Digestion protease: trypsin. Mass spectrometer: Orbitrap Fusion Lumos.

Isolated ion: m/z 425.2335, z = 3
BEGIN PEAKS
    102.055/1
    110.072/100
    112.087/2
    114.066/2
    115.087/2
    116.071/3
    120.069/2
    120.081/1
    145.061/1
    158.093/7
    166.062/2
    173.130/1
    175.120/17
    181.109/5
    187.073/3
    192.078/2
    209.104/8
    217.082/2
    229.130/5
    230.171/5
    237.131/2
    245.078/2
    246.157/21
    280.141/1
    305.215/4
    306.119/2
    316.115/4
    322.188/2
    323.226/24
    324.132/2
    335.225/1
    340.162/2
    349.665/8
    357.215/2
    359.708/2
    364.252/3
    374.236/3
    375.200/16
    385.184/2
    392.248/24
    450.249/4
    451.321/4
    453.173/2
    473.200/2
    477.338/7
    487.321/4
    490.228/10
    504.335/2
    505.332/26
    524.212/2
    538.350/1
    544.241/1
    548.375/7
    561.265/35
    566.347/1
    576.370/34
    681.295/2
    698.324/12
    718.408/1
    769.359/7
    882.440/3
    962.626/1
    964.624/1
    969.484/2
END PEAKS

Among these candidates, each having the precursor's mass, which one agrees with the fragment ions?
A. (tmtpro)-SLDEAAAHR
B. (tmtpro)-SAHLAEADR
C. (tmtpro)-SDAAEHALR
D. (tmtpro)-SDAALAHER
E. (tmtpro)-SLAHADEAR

Option E.

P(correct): 99%
Ion assignments:
- immonium E, 102.06
- immonium H, 110.07
- immonium R-17, 112.09
- y_1-17, 158.09
- y_1, 175.12
- internal-AH-28, 181.11
- internal-AD, 187.07
- internal-AH, 209.10
- internal-DE-28, 217.08
- y_2-17, 229.13
- internal-DE, 245.08
- y_2, 246.16
- internal-AHA, 280.14
- intact tag, 305.22
- internal-ADE, 316.12
- internal-LAH, 322.19
- internal-HAD, 324.13
- y_6^2+, 349.67
- b_4^2+, 357.22
- a_1, 364.25
- y_3, 375.20
- y_7^2+, 385.18
- b_1, 392.25
- b_6^2+, 450.25
- internal-HADE, 453.17
- y_4-17, 473.20
- a_2, 477.34
- b_2-18, 487.32
- y_4, 490.23
- b_2, 505.33
- y_5-17, 544.24
- a_3, 548.38
- y_5, 561.27
- b_3, 576.37
- y_6-17, 681.30
- y_6, 698.32
- y_7, 769.36
- y_8, 882.44